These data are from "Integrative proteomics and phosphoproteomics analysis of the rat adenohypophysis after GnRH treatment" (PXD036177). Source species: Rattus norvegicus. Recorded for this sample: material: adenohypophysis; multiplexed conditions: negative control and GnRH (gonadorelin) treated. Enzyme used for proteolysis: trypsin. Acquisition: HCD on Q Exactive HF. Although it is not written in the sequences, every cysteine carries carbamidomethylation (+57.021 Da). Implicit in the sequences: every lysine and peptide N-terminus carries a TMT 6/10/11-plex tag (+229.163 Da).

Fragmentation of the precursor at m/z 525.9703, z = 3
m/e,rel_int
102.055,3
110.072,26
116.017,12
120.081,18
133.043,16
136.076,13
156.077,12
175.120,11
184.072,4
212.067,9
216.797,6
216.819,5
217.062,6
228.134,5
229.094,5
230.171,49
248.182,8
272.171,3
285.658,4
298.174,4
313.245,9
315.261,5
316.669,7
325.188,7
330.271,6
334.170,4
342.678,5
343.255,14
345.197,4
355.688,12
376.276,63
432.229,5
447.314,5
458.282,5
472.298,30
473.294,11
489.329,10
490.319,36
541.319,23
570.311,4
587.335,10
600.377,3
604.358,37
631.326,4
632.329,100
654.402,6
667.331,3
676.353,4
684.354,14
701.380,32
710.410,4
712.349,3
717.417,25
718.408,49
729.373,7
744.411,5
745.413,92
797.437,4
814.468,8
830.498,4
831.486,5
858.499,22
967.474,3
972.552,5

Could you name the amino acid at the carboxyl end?
Residue: lysine (K).

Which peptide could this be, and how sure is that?
* LECLLNNNK - 0.99

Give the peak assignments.
632.329	b_3+
745.413	b_4+
376.276	y_1+
230.171	cleaved tag
718.408	y_4+
604.358	y_3+
490.319	y_2+
701.380	y_4-NH3+
472.298	b_2+
717.417	a_4+
858.499	b_5+
133.043	immonium C(cam)
343.255	b_1+
473.294	y_2-NH3+
587.335	y_3-NH3+
814.468	y_5-NH3+
228.134	int(LN)
229.094	int(NN)
831.486	y_5+
315.261	a_1+
972.552	b_6+
830.498	a_5+
102.055	immonium E

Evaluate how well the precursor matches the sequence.
Calc. m/z 525.9691, error +2.2 ppm.